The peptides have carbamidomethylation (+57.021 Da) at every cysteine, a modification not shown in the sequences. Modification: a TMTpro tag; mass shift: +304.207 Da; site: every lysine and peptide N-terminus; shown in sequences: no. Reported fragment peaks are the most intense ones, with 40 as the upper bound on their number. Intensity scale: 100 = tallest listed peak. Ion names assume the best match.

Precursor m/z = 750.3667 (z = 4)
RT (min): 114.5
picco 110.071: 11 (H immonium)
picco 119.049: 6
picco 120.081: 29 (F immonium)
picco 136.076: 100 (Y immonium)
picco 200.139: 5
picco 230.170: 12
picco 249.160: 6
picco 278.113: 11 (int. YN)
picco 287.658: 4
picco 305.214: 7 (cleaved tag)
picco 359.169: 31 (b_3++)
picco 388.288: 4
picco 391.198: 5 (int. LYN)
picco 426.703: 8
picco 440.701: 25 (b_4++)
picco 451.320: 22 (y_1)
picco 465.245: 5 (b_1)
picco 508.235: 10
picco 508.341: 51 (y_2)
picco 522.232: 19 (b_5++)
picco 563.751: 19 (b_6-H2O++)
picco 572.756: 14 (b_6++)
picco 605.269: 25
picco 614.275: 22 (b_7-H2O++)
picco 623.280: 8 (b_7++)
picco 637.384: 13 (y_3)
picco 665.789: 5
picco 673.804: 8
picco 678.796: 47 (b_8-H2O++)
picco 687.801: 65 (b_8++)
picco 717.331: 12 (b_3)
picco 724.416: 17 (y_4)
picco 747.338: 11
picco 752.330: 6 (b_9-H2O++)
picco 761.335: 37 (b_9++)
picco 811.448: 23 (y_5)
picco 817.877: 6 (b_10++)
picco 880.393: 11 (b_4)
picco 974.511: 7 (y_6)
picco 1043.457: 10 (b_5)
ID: CHDYYTTEFLYNLYSSEGK (confident, 99%)
PTMs: only the fixed ones; Monoisotopic mass: 2997.4352 Da; Share of listed intensity explained: 86%; Cleavages seen: 15 of 18; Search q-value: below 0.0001; Protein: ATP-dependent 6-phosphofructokinase, liver type (PFKL, P17858); Species: Homo sapiens; Measured neutral mass: 2997.438 Da; Order not shown by the fragments: H2-D3, Y11-L13

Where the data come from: Source organism: Homo sapiens. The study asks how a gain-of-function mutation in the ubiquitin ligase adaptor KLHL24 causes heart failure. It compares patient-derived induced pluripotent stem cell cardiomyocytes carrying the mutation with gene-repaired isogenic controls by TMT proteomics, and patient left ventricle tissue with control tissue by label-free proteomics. The digesting enzyme was trypsin. Acquisition: HCD on Orbitrap Exploris 480.